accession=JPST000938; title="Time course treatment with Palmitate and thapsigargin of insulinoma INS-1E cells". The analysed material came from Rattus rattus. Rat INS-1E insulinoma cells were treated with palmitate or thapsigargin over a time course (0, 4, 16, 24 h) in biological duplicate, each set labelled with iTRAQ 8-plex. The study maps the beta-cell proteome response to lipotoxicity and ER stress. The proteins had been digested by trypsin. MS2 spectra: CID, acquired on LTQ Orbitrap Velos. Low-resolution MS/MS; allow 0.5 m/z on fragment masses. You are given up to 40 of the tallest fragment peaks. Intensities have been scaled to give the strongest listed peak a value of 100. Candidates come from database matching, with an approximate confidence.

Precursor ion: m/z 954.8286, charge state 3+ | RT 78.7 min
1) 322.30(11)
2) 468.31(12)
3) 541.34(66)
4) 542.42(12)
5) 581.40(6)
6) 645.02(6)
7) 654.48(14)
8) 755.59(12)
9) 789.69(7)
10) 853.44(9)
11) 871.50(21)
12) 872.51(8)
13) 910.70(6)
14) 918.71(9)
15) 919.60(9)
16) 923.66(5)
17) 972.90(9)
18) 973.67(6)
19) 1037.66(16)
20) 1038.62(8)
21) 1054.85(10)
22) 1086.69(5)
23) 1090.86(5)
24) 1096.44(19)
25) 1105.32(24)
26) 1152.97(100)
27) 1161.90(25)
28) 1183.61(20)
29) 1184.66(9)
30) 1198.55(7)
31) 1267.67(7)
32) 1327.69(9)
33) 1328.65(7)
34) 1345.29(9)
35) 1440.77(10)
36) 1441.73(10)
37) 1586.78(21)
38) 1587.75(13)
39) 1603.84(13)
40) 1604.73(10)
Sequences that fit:
* (+304.21)-SLEVTM(+15.99)TTPESVSDFYTLPVGIR (prob. 90%)
Calculated mass: 2861.4675 Da
Intensity explained: 55%
Backbone bonds with an ion: 6 of 22
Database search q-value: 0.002
Source protein: Beta-glucuronidase (Gusb, P06760)
Neutral mass: 2861.464 Da
Cleavage: one end was not made by the enzyme
Residues whose order the peaks leave open: S1-T8, P9-V12, S13-F15, P19-R23
Ions assigned: 541.34 is y5 | 542.42 is y5 iso1 | 654.48 is y6 | 755.59 is y7 | 789.69 is b12-H2O++ | 918.71 is y8 | 972.90 is b15++ | 1054.85 is b16++ | 1105.32 is b17++ | 1152.97 is b18-H2O++ | 1161.90 is b18++ | 1183.61 is b8 | 1184.66 is b8 iso1 | 1267.67 is y11